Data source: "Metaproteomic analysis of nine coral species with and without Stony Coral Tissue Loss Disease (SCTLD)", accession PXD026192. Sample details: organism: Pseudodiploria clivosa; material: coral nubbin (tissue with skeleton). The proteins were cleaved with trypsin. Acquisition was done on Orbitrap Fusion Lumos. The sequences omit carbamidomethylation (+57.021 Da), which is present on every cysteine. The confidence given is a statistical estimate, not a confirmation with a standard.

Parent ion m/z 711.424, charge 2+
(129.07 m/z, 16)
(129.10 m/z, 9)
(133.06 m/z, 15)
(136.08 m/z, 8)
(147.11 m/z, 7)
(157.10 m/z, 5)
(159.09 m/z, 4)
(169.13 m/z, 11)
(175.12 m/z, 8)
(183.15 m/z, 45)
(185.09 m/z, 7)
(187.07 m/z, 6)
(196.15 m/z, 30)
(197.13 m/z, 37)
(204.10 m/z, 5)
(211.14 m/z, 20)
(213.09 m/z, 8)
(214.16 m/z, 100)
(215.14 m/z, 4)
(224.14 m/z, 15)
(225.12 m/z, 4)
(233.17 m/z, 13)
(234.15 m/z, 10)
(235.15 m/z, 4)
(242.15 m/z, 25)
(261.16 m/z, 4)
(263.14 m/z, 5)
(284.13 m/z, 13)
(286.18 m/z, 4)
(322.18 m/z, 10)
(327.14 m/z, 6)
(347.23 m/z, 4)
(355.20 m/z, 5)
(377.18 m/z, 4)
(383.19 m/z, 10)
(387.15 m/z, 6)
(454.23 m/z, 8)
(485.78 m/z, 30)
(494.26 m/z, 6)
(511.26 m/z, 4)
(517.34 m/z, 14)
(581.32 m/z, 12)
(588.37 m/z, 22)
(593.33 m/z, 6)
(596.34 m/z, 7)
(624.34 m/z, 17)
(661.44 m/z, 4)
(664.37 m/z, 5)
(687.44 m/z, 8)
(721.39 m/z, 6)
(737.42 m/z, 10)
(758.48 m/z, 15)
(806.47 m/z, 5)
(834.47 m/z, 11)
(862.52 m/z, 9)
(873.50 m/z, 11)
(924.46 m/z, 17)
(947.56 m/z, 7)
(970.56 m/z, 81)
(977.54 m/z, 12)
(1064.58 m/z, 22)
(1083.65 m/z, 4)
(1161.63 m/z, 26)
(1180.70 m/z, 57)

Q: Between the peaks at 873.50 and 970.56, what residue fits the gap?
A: The interval measures 97.06 and matches proline (P), residue mass 97.05.

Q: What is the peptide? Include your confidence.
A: QIPLPDAVSGLIAK
Estimated confidence: high, 99%
Alternatives: none

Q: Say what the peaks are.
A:
147.11 → y1 +K
588.37 → y6
687.44 → y7 +V
758.48 → y8 +A
873.50 → y9 +D
970.56 → y10 +P
485.78 → y10 2+
1083.65 → y11 +L
1180.70 → y12 +P
242.15 → b2 +QI
664.37 → b6
834.47 → b8 +AV
129.10 → y1-H2O
224.14 → b2-H2O
225.12 → b2-NH3
322.18 → b3-NH3
214.16 → a2
183.15 → internal-IP-CO
185.09 → internal-PD-CO
187.07 → internal-DA
211.14 → internal-IP
213.09 → internal-PD
284.13 → internal-PDA
383.19 → internal-PDAV
494.26 → internal-PLPDA
593.33 → internal-PLPDAV